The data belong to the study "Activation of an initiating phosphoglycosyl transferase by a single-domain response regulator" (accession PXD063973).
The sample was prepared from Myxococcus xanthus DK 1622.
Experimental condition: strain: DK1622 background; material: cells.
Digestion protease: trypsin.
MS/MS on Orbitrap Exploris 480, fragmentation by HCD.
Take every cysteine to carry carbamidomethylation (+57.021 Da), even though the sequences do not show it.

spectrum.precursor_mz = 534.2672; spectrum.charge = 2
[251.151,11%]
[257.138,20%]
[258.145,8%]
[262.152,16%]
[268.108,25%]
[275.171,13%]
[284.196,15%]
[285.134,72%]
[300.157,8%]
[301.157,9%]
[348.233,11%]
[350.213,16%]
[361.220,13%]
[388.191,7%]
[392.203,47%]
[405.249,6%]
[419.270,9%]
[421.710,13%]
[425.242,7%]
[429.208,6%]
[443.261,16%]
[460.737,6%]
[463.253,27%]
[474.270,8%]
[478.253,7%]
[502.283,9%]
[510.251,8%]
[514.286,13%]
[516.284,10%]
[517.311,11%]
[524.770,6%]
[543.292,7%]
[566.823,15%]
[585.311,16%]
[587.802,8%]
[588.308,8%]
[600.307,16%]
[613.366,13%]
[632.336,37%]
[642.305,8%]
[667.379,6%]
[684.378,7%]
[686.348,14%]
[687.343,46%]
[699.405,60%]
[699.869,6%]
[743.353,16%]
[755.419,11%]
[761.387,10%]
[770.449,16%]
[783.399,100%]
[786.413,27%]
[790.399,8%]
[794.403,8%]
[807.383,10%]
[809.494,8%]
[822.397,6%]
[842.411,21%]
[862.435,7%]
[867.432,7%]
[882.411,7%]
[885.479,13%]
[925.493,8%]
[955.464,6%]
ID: FHPPDVAER
Estimated probability: 0.98
Next best: -
Precursor error: +0.2 ppm; Explained intensity: 27%; Cleavages seen: 4 of 8; Species: Myxococcus xanthus; Measured neutral mass: 1066.520 Da; Order not fixed by the main ion series: P4-D5, V6-R9
Peak labels:
[251.151,11%] = unassigned
[257.138,20%] = a2
[258.145,8%] = unassigned
[262.152,16%] = unassigned
[268.108,25%] = unassigned
[275.171,13%] = unassigned
[284.196,15%] = unassigned
[285.134,72%] = b2
[300.157,8%] = VAE internal
[301.157,9%] = unassigned
[348.233,11%] = unassigned
[350.213,16%] = unassigned
[361.220,13%] = unassigned
[388.191,7%] = unassigned
[392.203,47%] = y7(2+)
[405.249,6%] = unassigned
[419.270,9%] = unassigned
[421.710,13%] = unassigned
[425.242,7%] = unassigned
[429.208,6%] = unassigned
[443.261,16%] = unassigned
[460.737,6%] = y8(2+)
[463.253,27%] = unassigned
[474.270,8%] = y4
[478.253,7%] = unassigned
[502.283,9%] = unassigned
[510.251,8%] = unassigned
[514.286,13%] = unassigned
[516.284,10%] = unassigned
[517.311,11%] = unassigned
[524.770,6%] = unassigned
[543.292,7%] = unassigned
[566.823,15%] = unassigned
[585.311,16%] = unassigned
[587.802,8%] = unassigned
[588.308,8%] = unassigned
[600.307,16%] = unassigned
[613.366,13%] = unassigned
[632.336,37%] = unassigned
[642.305,8%] = unassigned
[667.379,6%] = unassigned
[684.378,7%] = unassigned
[686.348,14%] = y6
[687.343,46%] = unassigned
[699.405,60%] = unassigned
[699.869,6%] = unassigned
[743.353,16%] = unassigned
[755.419,11%] = unassigned
[761.387,10%] = unassigned
[770.449,16%] = unassigned
[783.399,100%] = y7
[786.413,27%] = unassigned
[790.399,8%] = unassigned
[794.403,8%] = unassigned
[807.383,10%] = unassigned
[809.494,8%] = unassigned
[822.397,6%] = unassigned
[842.411,21%] = unassigned
[862.435,7%] = unassigned
[867.432,7%] = unassigned
[882.411,7%] = unassigned
[885.479,13%] = unassigned
[925.493,8%] = unassigned
[955.464,6%] = unassigned